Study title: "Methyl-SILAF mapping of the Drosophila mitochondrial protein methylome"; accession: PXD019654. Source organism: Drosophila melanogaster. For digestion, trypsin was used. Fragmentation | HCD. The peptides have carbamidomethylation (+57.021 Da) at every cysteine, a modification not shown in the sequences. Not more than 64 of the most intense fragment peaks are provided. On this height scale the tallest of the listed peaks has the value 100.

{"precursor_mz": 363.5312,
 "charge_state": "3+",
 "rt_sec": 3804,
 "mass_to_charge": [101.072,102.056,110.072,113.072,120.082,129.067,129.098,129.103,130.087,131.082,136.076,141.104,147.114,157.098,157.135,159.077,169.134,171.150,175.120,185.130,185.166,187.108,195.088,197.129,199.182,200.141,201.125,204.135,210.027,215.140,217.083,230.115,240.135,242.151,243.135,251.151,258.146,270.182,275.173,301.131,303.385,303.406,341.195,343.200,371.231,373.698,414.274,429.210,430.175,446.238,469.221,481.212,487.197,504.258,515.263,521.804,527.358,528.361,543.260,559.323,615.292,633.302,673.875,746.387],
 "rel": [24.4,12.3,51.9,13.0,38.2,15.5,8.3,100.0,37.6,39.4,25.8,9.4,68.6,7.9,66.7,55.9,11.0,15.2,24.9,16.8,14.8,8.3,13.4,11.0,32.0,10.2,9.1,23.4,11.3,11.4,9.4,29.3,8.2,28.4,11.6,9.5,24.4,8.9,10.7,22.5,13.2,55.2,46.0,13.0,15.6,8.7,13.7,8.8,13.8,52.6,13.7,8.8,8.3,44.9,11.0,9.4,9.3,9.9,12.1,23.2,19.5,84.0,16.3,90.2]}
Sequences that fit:
1. TGAIIEYHGK (very high, 99%)
Monoisotopic mass: 1087.5662 Da | Mass error: +5.1 ppm | Backbone bonds with an ion: 8 of 9 | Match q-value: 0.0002 | Protein: Aconitate hydratase, mitochondrial (mAcon1, Q9VIE8) | Species: Drosophila melanogaster | Measured neutral mass: 1087.572 Da | Cleavage: one end was not made by the enzyme | Order not fixed by the main ion series: T1-G2
Fragment annotation: 129.103 = y1-H2O, 746.387 = y6, 633.302 = y5, 147.114 = y1, 157.135 = AI-CO internal, 159.077 = b2, 110.072 = imm H, 341.195 = y3, 504.258 = y4, 131.082 = a2, 130.087 = y1-NH3, 230.115 = b3, 242.151 = GAI internal, 136.076 = imm Y, 101.072 = GA-CO internal, 204.135 = y2, 301.131 = YH internal, 615.292 = y5-H2O, 185.130 = AI internal, 129.067 = GA internal, 430.175 = EYH internal, 195.088 = HG internal, 343.200 = b4, 102.056 = imm E, 543.260 = IEYH internal, 243.135 = IE internal, 215.140 = IE-CO internal, 373.698 = y6²⁺, 487.197 = EYHG internal, 187.108 = y2-NH3